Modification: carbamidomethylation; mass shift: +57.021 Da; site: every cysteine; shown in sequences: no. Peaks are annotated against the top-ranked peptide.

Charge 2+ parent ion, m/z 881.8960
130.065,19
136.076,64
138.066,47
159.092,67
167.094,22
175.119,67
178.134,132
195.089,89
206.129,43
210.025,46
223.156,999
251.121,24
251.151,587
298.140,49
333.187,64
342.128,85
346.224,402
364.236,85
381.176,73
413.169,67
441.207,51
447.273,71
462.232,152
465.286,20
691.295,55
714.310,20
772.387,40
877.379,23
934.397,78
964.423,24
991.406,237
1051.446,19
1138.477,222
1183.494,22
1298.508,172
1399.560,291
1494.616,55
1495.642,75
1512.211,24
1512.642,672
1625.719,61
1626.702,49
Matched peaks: y1 = 175.119 | y3 = 333.187 | y4 = 462.232 | y6 = 691.295 | y8 = 877.379 | y9 = 934.397 | y10 = 991.406 | y11 = 1138.477 | y12 = 1298.508 | y13 = 1399.560 | y14 = 1512.642 | y15 = 1625.719 | b2 = 251.151 | b3 = 364.236 | b4 = 465.286 | b6 = 772.387 | y14-H2O = 1494.616 | b3-H2O = 346.224 | b4-H2O = 447.273 | a2 = 223.156
Top hit: HILTCFGGGENDETGR
Confidence: firm, 99%
Next best: none found
PTMs: only the fixed ones | Molecular formula: C72H111N23O27S | Backbone bonds with an ion: 12 of 15 | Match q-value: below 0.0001 | Source protein: Acetyl-coA carboxylase (BN1205_071180, V4YZX5) | Organism: Toxoplasma gondii | Precursor neutral mass: 1761.777 Da | Stretches of unproven order: G9-E10, N11-D12, T14-G15

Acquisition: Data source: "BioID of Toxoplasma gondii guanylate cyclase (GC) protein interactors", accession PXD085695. In terms of species, the sample is from Toxoplasma gondii RH. The sample: strain: RH; material: tachyzoites (purified from human foreskin fibroblasts); treatment: biotin 160 µM; time: 18 h; medium: D10 medium on human foreskin fibroblasts; extract: streptavidin pull-down of biotinylated proteins, on-bead trypsin digest. The peptides come from proteins digested with trypsin. Data were collected on Q Exactive.